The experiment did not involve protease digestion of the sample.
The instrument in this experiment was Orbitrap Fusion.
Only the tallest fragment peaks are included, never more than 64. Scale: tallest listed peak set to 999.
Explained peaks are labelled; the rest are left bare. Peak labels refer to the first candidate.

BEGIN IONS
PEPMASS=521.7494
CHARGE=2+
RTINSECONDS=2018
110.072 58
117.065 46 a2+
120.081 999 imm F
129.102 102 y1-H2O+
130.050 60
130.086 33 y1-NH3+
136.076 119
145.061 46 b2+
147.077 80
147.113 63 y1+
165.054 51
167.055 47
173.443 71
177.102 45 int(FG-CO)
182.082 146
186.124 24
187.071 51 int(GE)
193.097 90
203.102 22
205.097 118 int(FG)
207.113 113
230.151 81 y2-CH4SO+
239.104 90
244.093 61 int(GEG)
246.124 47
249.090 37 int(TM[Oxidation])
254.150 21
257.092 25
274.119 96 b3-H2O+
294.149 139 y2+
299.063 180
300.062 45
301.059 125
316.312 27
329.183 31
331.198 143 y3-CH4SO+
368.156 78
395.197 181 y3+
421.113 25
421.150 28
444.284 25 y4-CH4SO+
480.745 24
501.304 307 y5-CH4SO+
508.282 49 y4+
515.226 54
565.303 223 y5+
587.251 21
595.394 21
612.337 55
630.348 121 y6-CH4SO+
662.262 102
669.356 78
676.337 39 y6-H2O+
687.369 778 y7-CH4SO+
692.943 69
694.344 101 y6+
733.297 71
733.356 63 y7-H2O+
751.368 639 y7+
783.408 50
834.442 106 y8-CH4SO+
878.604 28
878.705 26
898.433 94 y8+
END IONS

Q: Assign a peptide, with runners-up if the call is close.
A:
1) GSFGEGLTM[Oxidation]K [0.99]
Probable second peptide in the scan: TEHFM[Oxidation]AAGY (2+, m/z 521.72): y1+ 182.082, y2+ 239.104, b3+ 368.156, b4+ 515.226, b5+ 662.262, b6+ 733.297